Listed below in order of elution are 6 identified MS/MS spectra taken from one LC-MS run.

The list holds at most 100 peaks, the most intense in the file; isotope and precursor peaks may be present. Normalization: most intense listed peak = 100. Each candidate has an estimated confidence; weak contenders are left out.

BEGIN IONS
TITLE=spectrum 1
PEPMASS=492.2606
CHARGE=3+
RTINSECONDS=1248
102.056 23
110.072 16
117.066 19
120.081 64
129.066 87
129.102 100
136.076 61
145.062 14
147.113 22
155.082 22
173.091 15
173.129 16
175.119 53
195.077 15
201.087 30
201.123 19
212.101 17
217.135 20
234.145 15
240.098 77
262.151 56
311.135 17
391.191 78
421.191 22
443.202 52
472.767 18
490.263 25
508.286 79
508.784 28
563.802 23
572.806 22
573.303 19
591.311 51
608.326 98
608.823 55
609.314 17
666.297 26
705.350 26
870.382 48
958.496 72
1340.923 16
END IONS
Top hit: KMAELPVDPM[+15.9949]LSK [confident, 98%]
Modifications: oxidation on M10; Calculated mass: 1473.7571 Da; Source protein: Pre-mRNA-splicing factor ATP-dependent RNA helicase DHX16 (DHX16, O60231); Taxon: Homo sapiens; Order taken from the database: K1-M2, L5-D8, P9-L11
Annotated peaks: 147.113 = y_1 +K, 234.145 = y_2 +S, 591.311 = y_5 +PM[+15.9949]L, 508.286 = y_9++, 572.806 = y_10++ +E, 608.326 = y_11++ +A, 129.102 = y_1-H2O, 563.802 = y_10-H2O++, 443.202 = b_4-NH3, 102.056 = immonium E, 508.784 = y_9++ iso1, 573.303 = y_10++ iso1, 608.823 = y_11++ iso1

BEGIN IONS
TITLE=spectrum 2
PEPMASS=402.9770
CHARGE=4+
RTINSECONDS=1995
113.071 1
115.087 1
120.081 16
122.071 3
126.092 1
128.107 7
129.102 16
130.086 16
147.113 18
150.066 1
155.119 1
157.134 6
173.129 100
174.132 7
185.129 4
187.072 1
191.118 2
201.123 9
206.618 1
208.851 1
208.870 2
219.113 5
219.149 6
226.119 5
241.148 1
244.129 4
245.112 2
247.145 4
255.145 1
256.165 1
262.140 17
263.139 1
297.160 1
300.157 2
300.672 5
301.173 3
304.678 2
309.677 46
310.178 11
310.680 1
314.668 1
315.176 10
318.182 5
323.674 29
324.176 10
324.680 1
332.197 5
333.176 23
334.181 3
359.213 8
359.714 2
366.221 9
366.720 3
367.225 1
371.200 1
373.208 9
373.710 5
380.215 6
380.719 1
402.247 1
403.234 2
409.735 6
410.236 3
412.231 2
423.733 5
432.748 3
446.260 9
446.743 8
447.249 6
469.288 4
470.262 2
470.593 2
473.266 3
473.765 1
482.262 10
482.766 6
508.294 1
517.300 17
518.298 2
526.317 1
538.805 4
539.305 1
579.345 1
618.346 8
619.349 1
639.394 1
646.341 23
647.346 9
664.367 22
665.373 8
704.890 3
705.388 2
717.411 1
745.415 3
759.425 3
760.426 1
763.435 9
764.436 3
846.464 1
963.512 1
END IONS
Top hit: SLGTRPPHVFAIADK [confident, 99%]
Modifications: none; Calculated mass: 1607.8784 Da; Source protein: Unconventional myosin-VI (MYO6, Q9UM54); Taxon: Homo sapiens; Order taken from the database: S1-L2, G3-H8
Annotated peaks: 147.113 = y_1 +K, 262.140 = y_2 +D, 333.176 = y_3 +A, 446.260 = y_4 +I, 517.300 = y_5 +A, 664.367 = y_6 +F, 763.435 = y_7 +V, 704.890 = y_13++, 470.262 = y_13+++, 201.123 = b_2 +SL, 846.464 = b_8, 423.733 = b_8++, 473.266 = b_9++ +V, 129.102 = y_1-H2O, 130.086 = y_1-NH3, 244.129 = y_2-H2O, 245.112 = y_2-NH3, 538.805 = y_10-H2O++, 173.129 = a_2, 157.134 = internal-AI-CO, 185.129 = internal-AI, 187.072 = internal-AD, 191.118 = internal-FA-CO, 219.113 = internal-FA, 219.149 = internal-VF-CO, 247.145 = internal-VF, 256.165 = internal-AIA, 300.157 = internal-IAD, 315.176 = internal-GTR, 318.182 = internal-VFA, 332.197 = internal-FAI, 403.234 = internal-FAIA, 412.231 = internal-GTRP, 665.373 = internal-PHVFAI, 120.081 = immonium F, 174.132 = a_2 iso1, 334.181 = y_3 iso1, 470.593 = y_13+++ iso1, 473.765 = b_9++ iso1, 518.298 = y_5 iso1, 539.305 = y_10-H2O++ iso1, 705.388 = y_13++ iso1, 764.436 = y_7 iso1

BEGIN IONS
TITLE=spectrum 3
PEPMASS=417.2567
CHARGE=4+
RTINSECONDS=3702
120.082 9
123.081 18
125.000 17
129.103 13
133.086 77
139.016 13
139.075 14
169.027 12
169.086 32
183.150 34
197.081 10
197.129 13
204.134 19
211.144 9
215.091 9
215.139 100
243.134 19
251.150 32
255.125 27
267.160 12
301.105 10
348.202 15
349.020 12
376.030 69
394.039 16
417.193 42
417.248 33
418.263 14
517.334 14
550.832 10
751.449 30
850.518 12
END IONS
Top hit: IEIPIHIVPHVTIGK [fairly confident, 90%]
Modifications: none; Calculated mass: 1664.9978 Da; Source protein: Lys-63-specific deubiquitinase BRCC36 (BRCC3, P46736); Taxon: Homo sapiens; Order taken from the database: I1-E2, I3-I5, H6-I7, P9-H10, V11-I13, G14-K15
Annotated peaks: 204.134 = y_2 +GK, 517.334 = y_5 +VTI, 751.449 = y_7 +PH, 850.518 = y_8 +V, 550.832 = y_10++ +HI, 243.134 = b_2 +IE, 129.103 = y_1-H2O, 215.139 = a_2, 348.202 = internal-PIH

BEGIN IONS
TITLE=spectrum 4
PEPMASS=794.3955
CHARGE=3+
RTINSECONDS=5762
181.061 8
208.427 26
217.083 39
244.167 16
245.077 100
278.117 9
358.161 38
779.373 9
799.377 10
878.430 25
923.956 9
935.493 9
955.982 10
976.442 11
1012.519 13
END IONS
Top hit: DELLTNQLIDHLLGENDGM[+15.9949]PK [fairly confident, 90%]
Modifications: oxidation on M19; Calculated mass: 2380.1580 Da; Source protein: WD repeat-containing protein 19 (WDR19, Q8NEZ3); Taxon: Homo sapiens; Order taken from the database: D1-E2, T5-L12, L13-M19, P20-K21
Annotated peaks: 244.167 = y_2 +PK, 976.442 = y_9, 955.982 = y_17++, 1012.519 = y_18++ +L, 245.077 = b_2 +DE, 358.161 = b_3 +L, 217.083 = a_2

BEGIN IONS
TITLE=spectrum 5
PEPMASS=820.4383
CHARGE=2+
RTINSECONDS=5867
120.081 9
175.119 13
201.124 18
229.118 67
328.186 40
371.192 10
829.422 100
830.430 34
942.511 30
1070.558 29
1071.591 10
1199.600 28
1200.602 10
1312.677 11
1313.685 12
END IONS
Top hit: DLVLEQIPEIWER [confident, 99%]
Modifications: none; Calculated mass: 1638.8617 Da; Source protein: Zinc finger MYND domain-containing protein 10 (ZMYND10, O75800); Taxon: Homo sapiens; Order taken from the database: D1-L2, P8-E12
Annotated peaks: 175.119 = y_1 +R, 829.422 = y_6, 942.511 = y_7 +I, 1070.558 = y_8 +Q, 1199.600 = y_9 +E, 1312.677 = y_10 +L, 229.118 = b_2 +DL, 328.186 = b_3 +V, 201.124 = a_2, 371.192 = internal-LEQ, 830.430 = y_6 iso1, 1200.602 = y_9 iso1, 1313.685 = y_10 iso1

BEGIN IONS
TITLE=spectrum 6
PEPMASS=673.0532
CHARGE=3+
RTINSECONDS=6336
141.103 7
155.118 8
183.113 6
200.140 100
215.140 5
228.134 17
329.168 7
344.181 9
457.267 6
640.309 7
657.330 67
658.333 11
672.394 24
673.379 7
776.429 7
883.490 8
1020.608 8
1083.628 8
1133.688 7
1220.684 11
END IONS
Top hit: NIITEIIHSILLPNQNGK [fairly confident, 90%]
Modifications: none; Calculated mass: 2016.1368 Da; Source protein: BPI fold-containing family B member 1 (BPIFB1, Q8TDL5); Taxon: Homo sapiens; Order taken from the database: N1-I2, I3-I7, S9-I10, P13-K18
Annotated peaks: 657.330 = y_6, 329.168 = y_6++, 883.490 = y_8 +LL, 1083.628 = y_10 +SI, 1220.684 = y_11 +H, 228.134 = b_2 +NI, 640.309 = y_6-NH3, 200.140 = a_2, 215.140 = internal-IT, 344.181 = internal-ITE, 457.267 = internal-IITE, 658.333 = y_6 iso1

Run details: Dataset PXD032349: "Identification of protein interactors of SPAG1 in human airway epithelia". Species of origin: Homo sapiens. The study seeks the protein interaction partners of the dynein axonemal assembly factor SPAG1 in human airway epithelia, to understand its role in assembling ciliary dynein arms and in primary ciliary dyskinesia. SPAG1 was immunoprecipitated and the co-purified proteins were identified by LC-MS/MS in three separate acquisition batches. For digestion, trypsin was used. Instrument: Q Exactive HF, HCD.